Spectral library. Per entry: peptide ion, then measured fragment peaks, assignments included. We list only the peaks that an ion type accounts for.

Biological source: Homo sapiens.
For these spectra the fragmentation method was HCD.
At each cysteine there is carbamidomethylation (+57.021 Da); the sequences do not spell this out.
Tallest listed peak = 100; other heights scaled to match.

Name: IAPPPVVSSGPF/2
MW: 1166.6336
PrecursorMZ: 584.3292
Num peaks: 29
120.082 12 imm. F
157.135 8 a2
166.088 1 y1
185.130 8 b2
242.115 2 internal-SGP
263.141 100 y2
294.182 5 internal-PPV
296.198 2 internal-PVV
302.153 1 y3-H2O
320.163 30 y3
329.147 1 internal-SSGP
379.237 5 b4
391.237 26 internal-PPPV
393.253 12 internal-PPVV
407.195 6 y4
476.221 5 y5-H2O
480.286 4 internal-PPVVS
490.306 32 internal-PPPVV
494.227 11 y5
575.362 3 b6
577.337 8 internal-PPPVVS
593.297 4 y6
646.433 3 a7
674.431 9 b7
789.421 4 y8
886.476 7 y9
905.519 6 b10
965.524 1 y10-H2O
983.527 10 y10
Conf.: near certain